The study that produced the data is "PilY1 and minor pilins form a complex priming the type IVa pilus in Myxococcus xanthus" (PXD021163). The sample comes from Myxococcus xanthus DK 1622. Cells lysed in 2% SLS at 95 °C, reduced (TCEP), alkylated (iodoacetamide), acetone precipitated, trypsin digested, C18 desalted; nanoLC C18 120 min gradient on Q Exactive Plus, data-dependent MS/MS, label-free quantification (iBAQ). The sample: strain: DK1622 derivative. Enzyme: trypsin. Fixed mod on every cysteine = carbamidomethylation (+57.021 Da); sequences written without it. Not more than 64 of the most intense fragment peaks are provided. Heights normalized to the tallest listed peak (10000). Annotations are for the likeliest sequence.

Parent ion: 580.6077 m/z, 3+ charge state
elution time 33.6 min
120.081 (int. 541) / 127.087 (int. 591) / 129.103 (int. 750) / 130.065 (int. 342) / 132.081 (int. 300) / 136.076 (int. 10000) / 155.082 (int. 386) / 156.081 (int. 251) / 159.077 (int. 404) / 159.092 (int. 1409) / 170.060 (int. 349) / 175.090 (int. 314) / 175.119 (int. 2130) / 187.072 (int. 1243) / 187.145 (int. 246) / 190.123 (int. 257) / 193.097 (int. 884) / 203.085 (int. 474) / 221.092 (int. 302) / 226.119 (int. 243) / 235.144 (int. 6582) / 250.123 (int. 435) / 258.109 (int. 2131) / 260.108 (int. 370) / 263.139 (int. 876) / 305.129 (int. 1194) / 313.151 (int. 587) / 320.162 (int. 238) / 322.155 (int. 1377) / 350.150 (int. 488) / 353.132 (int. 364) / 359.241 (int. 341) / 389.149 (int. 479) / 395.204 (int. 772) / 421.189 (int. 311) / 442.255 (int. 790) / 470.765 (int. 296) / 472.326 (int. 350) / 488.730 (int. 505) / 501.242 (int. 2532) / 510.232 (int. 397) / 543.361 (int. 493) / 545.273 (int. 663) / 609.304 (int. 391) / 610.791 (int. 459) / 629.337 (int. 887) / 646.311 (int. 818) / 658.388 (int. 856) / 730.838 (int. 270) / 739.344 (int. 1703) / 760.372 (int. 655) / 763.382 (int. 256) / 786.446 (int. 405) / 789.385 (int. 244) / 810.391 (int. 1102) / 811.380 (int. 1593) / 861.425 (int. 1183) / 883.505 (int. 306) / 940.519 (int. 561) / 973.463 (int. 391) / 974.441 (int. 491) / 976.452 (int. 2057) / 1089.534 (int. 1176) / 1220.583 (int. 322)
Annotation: 175.119 is y1 +R, 501.242 is y4 +PND, 629.337 is y5 +K, 760.372 is y6 +M, 861.425 is y7 +T, 976.452 is y8 +D, 488.730 is y8^2, 1089.534 is y9 +L, 545.273 is y9^2, 1220.583 is y10 +M, 610.791 is y10^2, 646.311 is y11^2 +A, 739.344 is y13^2 +GE, 263.139 is b2 +YV, 320.162 is b3 +G, 235.144 is a2, 159.077 is int(GE-CO), 175.090 is int(AM-CO), 187.072 is int(GE), 203.085 is int(AM), 258.109 is int(GEA), 389.149 is int(GEAM), 136.076 is imm(Y)
Top candidate: YVGEAMLDTMKPNDR (confidence 99%)
PTMs: none
Calculated monoisotopic mass: 1738.8018 Da
Precursor error: -0.3 ppm
From protein: DUF4139 domain-containing protein (MXAN_0657, Q1DEJ8)
Residues: 431-445
Species: Myxococcus xanthus
Observed mass: 1738.801 Da
Order taken from the database: Y1-V2, P12-D14